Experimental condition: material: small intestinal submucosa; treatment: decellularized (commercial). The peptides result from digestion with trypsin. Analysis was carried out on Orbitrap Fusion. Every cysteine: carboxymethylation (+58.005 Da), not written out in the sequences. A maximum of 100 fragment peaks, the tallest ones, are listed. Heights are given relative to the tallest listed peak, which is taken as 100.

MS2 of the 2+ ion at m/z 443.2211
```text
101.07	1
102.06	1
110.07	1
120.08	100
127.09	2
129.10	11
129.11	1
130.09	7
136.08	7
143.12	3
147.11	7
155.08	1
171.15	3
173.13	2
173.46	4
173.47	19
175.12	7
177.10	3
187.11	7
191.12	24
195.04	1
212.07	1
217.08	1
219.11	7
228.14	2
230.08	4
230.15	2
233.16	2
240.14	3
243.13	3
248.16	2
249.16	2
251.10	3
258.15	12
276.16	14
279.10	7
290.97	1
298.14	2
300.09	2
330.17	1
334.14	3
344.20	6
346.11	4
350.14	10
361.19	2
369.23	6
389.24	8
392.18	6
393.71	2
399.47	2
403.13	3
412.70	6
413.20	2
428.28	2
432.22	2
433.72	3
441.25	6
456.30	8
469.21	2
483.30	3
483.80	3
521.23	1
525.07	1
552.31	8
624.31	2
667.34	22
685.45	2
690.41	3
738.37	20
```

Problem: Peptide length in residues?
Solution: The peptide is 7 residues long.

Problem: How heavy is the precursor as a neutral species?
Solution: 884.428 Da, from (m/z − 1.00728) × 2.

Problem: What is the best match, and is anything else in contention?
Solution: FAS[+27.9949]YIEK (90%)

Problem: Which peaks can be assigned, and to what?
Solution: [(102.06, "imm E"), (120.08, "imm F"), (129.10, "y_1-H2O"), (130.09, "y_1-NH3"), (136.08, "imm Y"), (147.11, "y_1"), (191.12, "a_2"), (219.11, "b_2"), (243.13, "internal IE"), (251.10, "internal S[+27.9949]Y-CO"), (258.15, "y_2-H2O"), (276.16, "y_2"), (279.10, "internal S[+27.9949]Y"), (334.14, "b_3"), (350.14, "internal AS[+27.9949]Y"), (389.24, "y_3"), (392.18, "internal S[+27.9949]YI"), (521.23, "internal S[+27.9949]YIE"), (552.31, "y_4"), (667.34, "y_5"), (738.37, "y_6")]

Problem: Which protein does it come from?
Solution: Glial fibrillary acidic protein (GFAP, A0A4X1TIJ4), residues 76 to 82 (shared; other genes: 5).

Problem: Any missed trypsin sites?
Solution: No.

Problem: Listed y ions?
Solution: y1, y2, y3, y4, y5 and y6.

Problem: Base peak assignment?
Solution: You are looking at imm F at m/z 120.08, which corresponds to the immonium ion of phenylalanine.